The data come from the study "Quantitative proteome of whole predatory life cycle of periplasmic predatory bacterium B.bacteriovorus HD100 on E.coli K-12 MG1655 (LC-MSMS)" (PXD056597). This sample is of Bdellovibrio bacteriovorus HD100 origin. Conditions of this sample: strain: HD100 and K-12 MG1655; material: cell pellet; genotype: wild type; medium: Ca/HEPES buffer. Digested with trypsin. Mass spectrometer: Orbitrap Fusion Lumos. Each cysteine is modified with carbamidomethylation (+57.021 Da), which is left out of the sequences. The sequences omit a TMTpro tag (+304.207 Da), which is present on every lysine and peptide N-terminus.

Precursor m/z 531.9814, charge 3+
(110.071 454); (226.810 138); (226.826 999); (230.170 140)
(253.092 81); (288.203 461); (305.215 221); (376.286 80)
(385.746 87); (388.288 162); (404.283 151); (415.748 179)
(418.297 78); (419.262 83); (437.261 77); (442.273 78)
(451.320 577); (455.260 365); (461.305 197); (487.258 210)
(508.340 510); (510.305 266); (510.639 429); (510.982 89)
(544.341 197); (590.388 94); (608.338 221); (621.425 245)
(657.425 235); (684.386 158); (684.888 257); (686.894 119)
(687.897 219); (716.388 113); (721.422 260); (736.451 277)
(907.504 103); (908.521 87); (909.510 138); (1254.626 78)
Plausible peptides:
1. VGM[+15.9949]LHDIGK: 99%
Modifications: oxidation on M3 | Molecular formula: C58[13C]14H122N14[15N]4O19S | Calculated mass: 1592.9205 Da | Backbone bonds with an ion: 8 of 8 | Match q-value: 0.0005 | Source protein: Ribonuclease Y 2 (rny2, Q6ML54) | Position in protein: 367-375 | Taxon: Bdellovibrio bacteriovorus | Residues whose order the peaks leave open: none
Ions assigned:
(110.071 454) imm. H; (226.810 138) n/a; (226.826 999) n/a; (230.170 140) n/a
(253.092 81) n/a; (288.203 461) n/a; (305.215 221) cleaved tag; (376.286 80) a(1)
(385.746 87) n/a; (388.288 162) n/a; (404.283 151) b(1); (415.748 179) n/a
(418.297 78) n/a; (419.262 83) n/a; (437.261 77) y(5)(2+); (442.273 78) n/a
(451.320 577) y(1); (455.260 365) n/a; (461.305 197) b(2); (487.258 210) b(6)(2+)
(508.340 510) y(2); (510.305 266) n/a; (510.639 429) n/a; (510.982 89) n/a
(544.341 197) b(3)-CH4SO; (590.388 94) n/a; (608.338 221) b(3); (621.425 245) y(3)
(657.425 235) b(4)-CH4SO; (684.386 158) n/a; (684.888 257) n/a; (686.894 119) n/a
(687.897 219) n/a; (716.388 113) n/a; (721.422 260) b(4); (736.451 277) y(4)
(907.504 103) n/a; (908.521 87) n/a; (909.510 138) b(6)-CH4SO; (1254.626 78) n/a